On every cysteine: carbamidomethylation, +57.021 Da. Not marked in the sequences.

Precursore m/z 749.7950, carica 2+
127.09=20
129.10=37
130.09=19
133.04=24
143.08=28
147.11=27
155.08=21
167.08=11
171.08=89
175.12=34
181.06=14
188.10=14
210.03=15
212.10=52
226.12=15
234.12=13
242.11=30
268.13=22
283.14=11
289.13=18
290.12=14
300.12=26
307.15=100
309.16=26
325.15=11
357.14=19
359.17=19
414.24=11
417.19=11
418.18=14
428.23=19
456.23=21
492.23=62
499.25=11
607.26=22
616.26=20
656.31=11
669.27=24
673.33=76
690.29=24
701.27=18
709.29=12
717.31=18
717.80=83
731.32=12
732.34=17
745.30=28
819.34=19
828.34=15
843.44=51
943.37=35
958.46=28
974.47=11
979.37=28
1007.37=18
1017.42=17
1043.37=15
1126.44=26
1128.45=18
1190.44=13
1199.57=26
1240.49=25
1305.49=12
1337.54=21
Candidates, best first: {"PPNFCEM[Oxidation]DGQCK": 0.99}
Modifications: oxidation on M7 | Calculated mass: 1497.5687 Da | Mass error: +4.5 ppm | Backbone bonds with an ion: 9 of 11 | Observed mass: 1497.575 Da | Order not shown by the fragments: P2-N3, G9-Q10
Peaks accounted for:
127.09=20 [unassigned]
129.10=37 [y1-H2O]
130.09=19 [y1-NH3]
133.04=24 [imm C(cam)]
143.08=28 [unassigned]
147.11=27 [y1]
155.08=21 [unassigned]
167.08=11 [unassigned]
171.08=89 [unassigned]
175.12=34 [unassigned]
181.06=14 [unassigned]
188.10=14 [unassigned]
210.03=15 [unassigned]
212.10=52 [unassigned]
226.12=15 [unassigned]
234.12=13 [unassigned]
242.11=30 [unassigned]
268.13=22 [unassigned]
283.14=11 [unassigned]
289.13=18 [y2-H2O]
290.12=14 [y2-NH3]
300.12=26 [unassigned]
307.15=100 [y2]
309.16=26 [b3]
325.15=11 [unassigned]
357.14=19 [unassigned]
359.17=19 [PNF internal]
414.24=11 [unassigned]
417.19=11 [unassigned]
418.18=14 [y3-NH3]
428.23=19 [a4]
456.23=21 [b4]
492.23=62 [y4]
499.25=11 [unassigned]
607.26=22 [y5]
616.26=20 [b5]
656.31=11 [unassigned]
669.27=24 [y11-CH4SO^2]
673.33=76 [unassigned]
690.29=24 [y6-CH4SO]
701.27=18 [y11^2]
709.29=12 [unassigned]
717.31=18 [a6]
717.80=83 [prec-CH4SO^2]
731.32=12 [unassigned]
732.34=17 [unassigned]
745.30=28 [b6]
819.34=19 [y7-CH4SO]
828.34=15 [b7-CH4SO]
843.44=51 [unassigned]
943.37=35 [b8-CH4SO]
958.46=28 [unassigned]
974.47=11 [unassigned]
979.37=28 [a8]
1007.37=18 [b8]
1017.42=17 [unassigned]
1043.37=15 [y8]
1126.44=26 [y9-CH4SO]
1128.45=18 [b10-CH4SO]
1190.44=13 [y9]
1199.57=26 [unassigned]
1240.49=25 [y10-CH4SO]
1305.49=12 [unassigned]
1337.54=21 [y11-CH4SO]

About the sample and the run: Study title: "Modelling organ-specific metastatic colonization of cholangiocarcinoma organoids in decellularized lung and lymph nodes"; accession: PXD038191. Organism(s): Homo sapiens. Conditions of this sample: material: decellularized lung tissue. Cleaved with trypsin. MS instrument: Orbitrap Fusion Lumos | fragmentation: HCD.